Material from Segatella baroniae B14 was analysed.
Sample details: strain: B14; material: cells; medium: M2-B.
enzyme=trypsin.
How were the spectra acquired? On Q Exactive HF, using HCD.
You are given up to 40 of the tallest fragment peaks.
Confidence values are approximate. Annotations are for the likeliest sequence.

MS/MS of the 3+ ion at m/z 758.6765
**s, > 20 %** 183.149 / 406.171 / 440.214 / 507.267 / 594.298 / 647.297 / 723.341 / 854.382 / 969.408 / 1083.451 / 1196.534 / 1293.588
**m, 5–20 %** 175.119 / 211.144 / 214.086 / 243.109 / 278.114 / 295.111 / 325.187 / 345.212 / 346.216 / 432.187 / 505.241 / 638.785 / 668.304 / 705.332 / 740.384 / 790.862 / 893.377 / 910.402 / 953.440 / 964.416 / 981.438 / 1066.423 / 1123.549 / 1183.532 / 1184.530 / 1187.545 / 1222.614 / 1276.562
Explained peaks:
* 175.12 = y1 +R
* 507.27 = y4 +GQF
* 594.30 = y5 +S
* 723.34 = y6 +E
* 854.38 = y7 +M
* 969.41 = y8 +D
* 1083.45 = y9 +N
* 1196.53 = y10 +L
* 1293.59 = y11 +P
* 647.30 = y11^2
* 278.11 = b2 +YN
* 406.17 = b3 +Q
* 505.24 = b4 +V
* 668.30 = b5 +Y
* 910.40 = b8 +ANG
* 981.44 = b9 +A
* 705.33 = y6-H2O
* 1066.42 = y9-NH3
* 1276.56 = y11-NH3
* 638.79 = y11-NH3^2
* 893.38 = b8-NH3
* 964.42 = b9-NH3
* 953.44 = a9
* 183.15 = int. PL-CO
* 211.14 = int. PL
* 243.11 = int. NQ
* 325.19 = int. PLN
* 440.21 = int. PLND
Putative peptide: YNQVYANGAPLNDMESGQFR (0.99)
Modifications: none; Molecular formula: C98H144N28O33S; Mass error: -4.2 ppm; Share of listed intensity explained: 84%; Bond coverage: 14 of 19; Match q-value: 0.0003; Source protein: Uncharacterized protein (PBR_1849, D8DUU6)